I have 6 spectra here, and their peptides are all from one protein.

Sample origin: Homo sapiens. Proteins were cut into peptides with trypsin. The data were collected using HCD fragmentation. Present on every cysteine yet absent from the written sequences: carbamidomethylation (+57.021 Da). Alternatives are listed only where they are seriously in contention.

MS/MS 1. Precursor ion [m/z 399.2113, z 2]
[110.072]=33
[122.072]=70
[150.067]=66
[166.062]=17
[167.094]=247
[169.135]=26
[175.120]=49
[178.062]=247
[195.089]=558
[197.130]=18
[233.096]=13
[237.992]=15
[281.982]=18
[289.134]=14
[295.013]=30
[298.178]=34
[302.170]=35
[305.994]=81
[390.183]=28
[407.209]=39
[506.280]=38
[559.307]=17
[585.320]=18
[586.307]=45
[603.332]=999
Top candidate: GHPVTMR
P(correct): 0.95
Other candidates: none close
Matched peaks:
y1	175.120
y3	407.209
y4	506.280
y5	603.332
y5 2+	302.170
b2	195.089
y2-NH3	289.134
y3-NH3	390.183
y5-H2O	585.320
y5-NH3	586.307
a2	167.094
internal PV-CO	169.135
internal PV	197.130
internal TM	233.096
internal PVT	298.178
Imm-H	110.072

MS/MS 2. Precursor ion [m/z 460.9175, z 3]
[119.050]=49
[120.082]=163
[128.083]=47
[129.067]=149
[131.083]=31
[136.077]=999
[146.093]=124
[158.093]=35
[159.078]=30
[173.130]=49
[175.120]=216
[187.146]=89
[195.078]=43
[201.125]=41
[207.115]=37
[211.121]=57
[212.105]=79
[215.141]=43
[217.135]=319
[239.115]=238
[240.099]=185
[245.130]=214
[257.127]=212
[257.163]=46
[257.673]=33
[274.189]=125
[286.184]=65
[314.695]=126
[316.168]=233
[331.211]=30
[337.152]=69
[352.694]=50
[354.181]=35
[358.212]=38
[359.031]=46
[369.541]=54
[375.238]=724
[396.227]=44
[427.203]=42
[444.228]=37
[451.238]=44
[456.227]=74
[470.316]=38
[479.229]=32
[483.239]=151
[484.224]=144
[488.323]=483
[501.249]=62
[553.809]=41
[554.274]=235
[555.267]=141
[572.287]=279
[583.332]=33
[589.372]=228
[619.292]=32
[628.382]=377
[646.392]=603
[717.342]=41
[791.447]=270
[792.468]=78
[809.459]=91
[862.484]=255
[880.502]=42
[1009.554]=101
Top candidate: QQPFAYGTLTVR
P(correct): 0.99
Other candidates: none close
Matched peaks:
y1	175.120
y2	274.189
y3	375.238
y4	488.323
y5	589.372
y6	646.392
y7	809.459
y8	880.502
b2	257.127
b3	354.181
b4	501.249
b5	572.287
y1-NH3	158.093
y2-NH3	257.163
y3-NH3	358.212
y4-H2O	470.316
y5-H2O 2+	286.184
y6-H2O	628.382
y6-H2O 2+	314.695
y7-H2O	791.447
y7-H2O 2+	396.227
y8-H2O	862.484
y9-H2O	1009.554
y10-H2O 2+	553.809
b2-H2O	239.115
b2-NH3	240.099
b3-NH3	337.152
b4-H2O	483.239
b4-NH3	484.224
b5-H2O	554.274
b6-H2O	717.342
internal GT-CO	131.083
internal GT	159.078
internal TV-CO	173.130
internal TL-CO	187.146
internal TV	201.125
internal TL	215.141
internal PF-CO	217.135
internal PF	245.130
internal PFA	316.168
internal QPFA	444.228
internal PFAY	479.229
Imm-F	120.082
Imm-Y	136.077

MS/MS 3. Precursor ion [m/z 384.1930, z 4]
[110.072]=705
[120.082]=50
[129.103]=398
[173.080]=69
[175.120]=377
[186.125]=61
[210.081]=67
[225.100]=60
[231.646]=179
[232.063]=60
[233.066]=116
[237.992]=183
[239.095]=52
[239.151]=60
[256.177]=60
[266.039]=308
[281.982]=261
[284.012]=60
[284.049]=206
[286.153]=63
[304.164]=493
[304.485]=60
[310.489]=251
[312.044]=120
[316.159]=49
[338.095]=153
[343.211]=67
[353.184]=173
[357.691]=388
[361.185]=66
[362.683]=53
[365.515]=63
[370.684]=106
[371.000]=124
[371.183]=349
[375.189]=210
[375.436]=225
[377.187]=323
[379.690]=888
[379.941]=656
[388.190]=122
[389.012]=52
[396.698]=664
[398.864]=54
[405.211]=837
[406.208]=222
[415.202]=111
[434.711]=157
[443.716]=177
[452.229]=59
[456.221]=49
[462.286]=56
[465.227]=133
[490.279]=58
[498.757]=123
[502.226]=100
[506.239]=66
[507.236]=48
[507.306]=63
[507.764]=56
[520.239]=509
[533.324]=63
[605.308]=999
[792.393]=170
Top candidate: VRSFDHSGKDTER
P(correct): 0.99
Other candidates: none close
Matched peaks:
y1	175.120
y2	304.164
y3	405.211
y4	520.239
y6 2+	353.184
y7	792.393
y7 2+	396.698
y8 2+	465.227
y8 3+	310.489
b2	256.177
b3	343.211
b4	490.279
b5	605.308
b7 2+	415.202
b8 2+	443.716
b9 2+	507.764
b10 3+	377.187
y2-H2O	286.153
y3-NH3	388.190
y4-H2O	502.226
y5-NH3 2+	316.159
y8-H2O 2+	456.221
b2-NH3	239.151
b6-H2O 2+	362.683
b8-H2O 2+	434.711
b9-H2O 2+	498.757
a4	462.286
precursor-H2O 4+	379.690
precursor-NH3 4+	379.941
internal GK	186.125
internal HS	225.100
internal RSFD	506.239
Imm-H	110.072
Imm-F	120.082

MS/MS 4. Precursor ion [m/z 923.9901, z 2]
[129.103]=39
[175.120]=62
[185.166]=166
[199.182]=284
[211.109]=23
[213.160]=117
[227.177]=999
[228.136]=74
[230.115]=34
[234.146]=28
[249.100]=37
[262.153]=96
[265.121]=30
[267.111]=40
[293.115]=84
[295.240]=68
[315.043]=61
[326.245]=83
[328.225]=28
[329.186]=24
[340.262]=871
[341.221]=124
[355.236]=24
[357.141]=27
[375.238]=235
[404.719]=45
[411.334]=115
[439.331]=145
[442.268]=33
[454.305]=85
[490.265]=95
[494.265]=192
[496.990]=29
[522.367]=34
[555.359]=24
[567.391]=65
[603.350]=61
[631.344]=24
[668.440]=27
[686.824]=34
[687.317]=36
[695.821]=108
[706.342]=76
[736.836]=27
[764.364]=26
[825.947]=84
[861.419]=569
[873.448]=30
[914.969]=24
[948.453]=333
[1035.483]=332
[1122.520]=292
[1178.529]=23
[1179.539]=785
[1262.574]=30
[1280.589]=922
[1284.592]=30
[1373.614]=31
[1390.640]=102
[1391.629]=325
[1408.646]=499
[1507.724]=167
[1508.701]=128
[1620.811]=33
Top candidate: LLLVQ(deam)TGSSSPCLDLSR
P(correct): 0.99
Other candidates: none close
Matched peaks:
y1	175.120
y2	262.153
y3	375.238
y4	490.265
y5	603.350
y13	1408.646
y14	1507.724
y15	1620.811
b2	227.177
b3	340.262
b4	439.331
y12-NH3	1262.574
y13-H2O	1390.640
y13-NH3	1391.629
y13-H2O 2+	695.821
a2	199.182
a4	411.334
internal LV-CO	185.166
internal LV	213.160
internal LLV	326.245

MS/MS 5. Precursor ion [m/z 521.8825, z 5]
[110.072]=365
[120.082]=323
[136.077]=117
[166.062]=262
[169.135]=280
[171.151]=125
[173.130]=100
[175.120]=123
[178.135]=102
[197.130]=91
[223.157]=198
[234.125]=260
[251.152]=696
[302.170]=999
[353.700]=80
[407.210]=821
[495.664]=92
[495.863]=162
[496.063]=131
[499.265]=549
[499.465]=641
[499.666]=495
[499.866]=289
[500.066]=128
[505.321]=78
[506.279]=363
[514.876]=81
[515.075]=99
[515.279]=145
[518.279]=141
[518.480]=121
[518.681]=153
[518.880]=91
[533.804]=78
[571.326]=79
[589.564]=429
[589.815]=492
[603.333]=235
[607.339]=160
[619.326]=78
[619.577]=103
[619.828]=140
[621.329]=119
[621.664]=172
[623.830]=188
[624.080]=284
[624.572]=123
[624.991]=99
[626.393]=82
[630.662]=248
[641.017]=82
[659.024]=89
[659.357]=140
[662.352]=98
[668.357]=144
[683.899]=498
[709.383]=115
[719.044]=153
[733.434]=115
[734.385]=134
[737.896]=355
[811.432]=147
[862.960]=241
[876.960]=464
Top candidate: LHSLDRVYFGGFFIRGHPVTMR
P(correct): 0.99
Other candidates: none close
Matched peaks:
y1	175.120
y3	407.210
y4	506.279
y5	603.333
y5 2+	302.170
y9 2+	533.804
y10 2+	607.339
y12 2+	709.383
y13 2+	737.896
y14 2+	811.432
y18 3+	719.044
y21 5+	499.265
b2	251.152
b17 3+	668.357
a2	223.157
precursor-H2O 5+	518.279
precursor-NH3 5+	518.480
Imm-H	110.072
Imm-F	120.082
Imm-Y	136.077
y21 5+ isotope	499.465
y21 5+ 2nd isotope	499.666
y21 5+ 3rd isotope	499.866
precursor-NH3 5+ isotope	518.681
precursor-NH3 5+ 2nd isotope	518.880

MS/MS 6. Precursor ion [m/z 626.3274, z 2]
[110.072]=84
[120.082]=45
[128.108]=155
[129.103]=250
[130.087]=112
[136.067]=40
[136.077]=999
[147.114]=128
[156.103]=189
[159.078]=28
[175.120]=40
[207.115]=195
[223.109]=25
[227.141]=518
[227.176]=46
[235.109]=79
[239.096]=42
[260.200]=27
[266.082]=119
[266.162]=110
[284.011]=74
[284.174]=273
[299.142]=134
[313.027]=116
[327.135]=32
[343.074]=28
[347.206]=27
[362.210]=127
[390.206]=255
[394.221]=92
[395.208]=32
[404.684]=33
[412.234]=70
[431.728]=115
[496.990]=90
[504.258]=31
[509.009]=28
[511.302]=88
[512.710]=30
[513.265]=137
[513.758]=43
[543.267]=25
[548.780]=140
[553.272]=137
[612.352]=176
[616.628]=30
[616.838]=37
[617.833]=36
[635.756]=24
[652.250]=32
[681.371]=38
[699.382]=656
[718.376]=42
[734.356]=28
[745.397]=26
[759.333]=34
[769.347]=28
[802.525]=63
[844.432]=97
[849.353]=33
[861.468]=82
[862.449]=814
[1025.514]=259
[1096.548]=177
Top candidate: (ac)-LAYYSTVQHK
P(correct): 0.99
Other candidates: none close
Matched peaks:
y1	147.114
y2	284.174
y3	412.234
y4	511.302
y5	612.352
y6	699.382
y7	862.449
y7 2+	431.728
y8	1025.514
y8 2+	513.265
y9	1096.548
y9 2+	548.780
b1	156.103
b2	227.141
b3	390.206
b4	553.272
y1-H2O	129.103
y1-NH3	130.087
y2-H2O	266.162
y3-H2O	394.221
y3-NH3	395.208
y6-H2O	681.371
y7-H2O	844.432
y8-H2O 2+	504.258
a1	128.108
a3	362.210
internal AY-CO	207.115
internal AY	235.109
internal YY-CO	299.142
internal YY	327.135
Imm-H	110.072
Imm-Y	136.077

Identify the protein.
4'-phosphopantetheine phosphatase (PANK4, Q9NVE7).

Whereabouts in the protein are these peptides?
LAYYSTVQHK (48-57), VRSFDHSGKDTER (61-73), LHSLDRVYFGGFFIRGHPVTMR (313-334), GHPVTMR (328-334), QQPFAYGTLTVR (493-504), LLLVQTGSSSPCLDLSR (688-704).

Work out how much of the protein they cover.
The peptides include 74 of the 773 residues of the protein (10%).